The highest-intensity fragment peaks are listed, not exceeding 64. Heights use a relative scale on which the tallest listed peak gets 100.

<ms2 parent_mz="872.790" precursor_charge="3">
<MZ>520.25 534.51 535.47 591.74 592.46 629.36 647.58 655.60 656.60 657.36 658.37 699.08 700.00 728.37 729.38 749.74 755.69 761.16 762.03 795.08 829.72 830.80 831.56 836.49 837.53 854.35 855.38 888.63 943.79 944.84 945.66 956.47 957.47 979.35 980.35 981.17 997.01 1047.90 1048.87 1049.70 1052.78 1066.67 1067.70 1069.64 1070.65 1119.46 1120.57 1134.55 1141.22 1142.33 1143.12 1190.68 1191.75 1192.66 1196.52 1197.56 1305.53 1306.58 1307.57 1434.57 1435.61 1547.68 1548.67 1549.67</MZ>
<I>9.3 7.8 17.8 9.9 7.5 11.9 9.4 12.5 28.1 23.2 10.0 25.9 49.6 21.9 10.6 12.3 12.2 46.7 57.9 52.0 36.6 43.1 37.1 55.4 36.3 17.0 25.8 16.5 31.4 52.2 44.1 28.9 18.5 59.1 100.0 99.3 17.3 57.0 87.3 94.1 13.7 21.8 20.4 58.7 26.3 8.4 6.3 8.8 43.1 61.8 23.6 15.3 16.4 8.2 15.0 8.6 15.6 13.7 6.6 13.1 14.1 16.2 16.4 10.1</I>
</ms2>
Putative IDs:
#1 SFVWHALDYADELPK(+8)PEQLAIR(+10) - confident
Modified residues: a heavy SILAC label on K15 and a heavy SILAC label on R22; Formula: C109[13C]12H180N24[15N]6O34; Theoretical neutral mass: 2615.3503 Da; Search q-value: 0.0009; From protein: E3 SUMO-protein ligase RanBP2 (RANBP2, P49792); Protein positions: 1263-1284; Species: Homo sapiens; Order taken from the database: S1-F2, P14-K15, P16-R22
Annotation: 520.25 is b4, 535.47 is y9++, 629.36 is a5, 647.58 is y11-H2O++, 656.60 is y11++, 700.00 is y18+++, 728.37 is b6, 729.38 is b6 isotope, 749.74 is y13++, 762.03 is y19+++, 795.08 is y20+++, 830.80 is y14++, 836.49 is y7, 837.53 is y7 isotope, 888.63 is y15++, 944.84 is y16++, 956.47 is b8, 957.47 is b8 isotope, 980.35 is y17++, 1048.87 is y18++, 1069.64 is y9, 1070.65 is y9 isotope, 1119.46 is b9, 1120.57 is b9 isotope, 1142.33 is y19++, 1190.68 is b10, 1191.75 is y20++, 1305.53 is b11, 1306.58 is b11 isotope, 1434.57 is b12, 1435.61 is b12 isotope, 1547.68 is b13, 1548.67 is b13 isotope

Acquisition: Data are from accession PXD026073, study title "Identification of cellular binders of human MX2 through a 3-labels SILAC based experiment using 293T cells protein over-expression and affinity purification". In terms of species, the sample is from Homo sapiens. Recorded for this sample: strain: 293T; material: cell lysate; extract: streptavidin affinity purification. The sample was digested using trypsin. Spectra from LTQ Orbitrap Velos. Fragment masses are of low resolution, good to about 0.5 m/z.